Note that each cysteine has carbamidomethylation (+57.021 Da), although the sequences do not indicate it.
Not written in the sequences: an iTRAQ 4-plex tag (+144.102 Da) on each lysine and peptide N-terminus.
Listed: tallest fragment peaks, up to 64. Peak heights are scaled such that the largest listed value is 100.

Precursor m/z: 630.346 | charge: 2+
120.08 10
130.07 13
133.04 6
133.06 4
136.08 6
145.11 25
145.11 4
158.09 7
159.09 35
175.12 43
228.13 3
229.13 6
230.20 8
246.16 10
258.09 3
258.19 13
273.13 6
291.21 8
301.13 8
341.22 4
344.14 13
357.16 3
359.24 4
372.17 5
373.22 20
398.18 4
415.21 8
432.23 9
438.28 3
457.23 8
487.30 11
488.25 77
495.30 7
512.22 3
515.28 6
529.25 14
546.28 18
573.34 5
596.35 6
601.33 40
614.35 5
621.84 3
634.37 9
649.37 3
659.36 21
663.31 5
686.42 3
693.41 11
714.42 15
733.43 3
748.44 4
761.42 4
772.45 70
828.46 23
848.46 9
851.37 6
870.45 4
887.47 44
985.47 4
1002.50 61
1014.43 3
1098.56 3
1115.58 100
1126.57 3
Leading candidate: LDDLINWAR (0.99)
Monoisotopic mass: 1258.6792 Da
Cleavages seen: 8 of 8
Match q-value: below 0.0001
Organism: Mus musculus
Neutral mass: 1258.677 Da
Order not shown by the fragments: none
Marked peaks: tag ion 145.11; y1-NH3 158.09; Imm-W 159.09; y1 175.12; internal IN 228.13; y2-NH3 229.13; a1 230.20; y2 246.16; b1 258.19; internal NW-CO 273.13; internal NW 301.13; internal LIN 341.22; internal DDL 344.14; internal NWA 372.17; b2 373.22; y3-NH3 415.21; y3 432.23; internal DDLI 457.23; b3 488.25; y4-NH3 529.25; y4 546.28; a4 573.34; b4 601.33; prec-NH3^2+ 621.84; y5 659.36; a5 686.42; b5 714.42; y6 772.45; b6 828.46; y7-NH3 870.45; y7 887.47; y8-NH3 985.47; y8 1002.50

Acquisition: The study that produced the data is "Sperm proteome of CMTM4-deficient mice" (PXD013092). Source species: Mus musculus. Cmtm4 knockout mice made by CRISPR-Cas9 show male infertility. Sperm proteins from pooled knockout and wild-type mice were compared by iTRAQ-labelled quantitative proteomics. Recorded for this sample: material: sperm; itraq mix: Cmtm4 knockout and wild type. Protein digestion was performed with trypsin. Acquired on Q Exactive.